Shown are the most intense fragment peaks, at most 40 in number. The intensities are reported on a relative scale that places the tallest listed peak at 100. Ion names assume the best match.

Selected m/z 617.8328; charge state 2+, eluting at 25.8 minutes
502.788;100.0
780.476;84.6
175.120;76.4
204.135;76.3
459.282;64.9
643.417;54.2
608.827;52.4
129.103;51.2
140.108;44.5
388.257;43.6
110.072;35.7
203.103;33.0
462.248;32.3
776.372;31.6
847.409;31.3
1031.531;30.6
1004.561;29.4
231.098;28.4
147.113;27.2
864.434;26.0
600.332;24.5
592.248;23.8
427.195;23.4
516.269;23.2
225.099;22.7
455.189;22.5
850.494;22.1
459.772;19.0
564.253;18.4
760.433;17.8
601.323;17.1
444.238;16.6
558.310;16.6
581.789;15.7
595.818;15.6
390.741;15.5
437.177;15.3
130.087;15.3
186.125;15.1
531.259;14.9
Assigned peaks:
147.113: y1
204.135: y2
388.257: y3
643.417: y5
780.476: y6
390.741: y6^2+
1004.561: y8
502.788: y8^2+
231.098: b2
455.189: b4
592.248: b5
776.372: b6
847.409: b7
1031.531: b8
516.269: b8^2+
129.103: y1-H2O
130.087: y1-NH3
186.125: y2-H2O
437.177: b4-H2O
203.103: a2
427.195: a4
564.253: a5
608.827: parent-H2O^2+
225.099: internal-SH
110.072: H immonium
First choice: TESHHK[Propionyl]AK[Propionyl]GK
Confidence in the match: good, 90%
Other contenders: none
Error: +3.6 ppm; Matched intensity: 68%; Bond coverage: 7 of 9; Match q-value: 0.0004; Precursor neutral mass: 1233.651 Da; Residues whose order the peaks leave open: T1-E2, S3-H4

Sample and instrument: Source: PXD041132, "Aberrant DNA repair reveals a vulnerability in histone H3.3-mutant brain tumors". Sample species: Homo sapiens. Sample conditions: strain: U2OS; material: cells (histone gel bands from total extract). Cleaved with trypsin. Peptides were fragmented with HCD and the spectra were recorded on Q Exactive HF.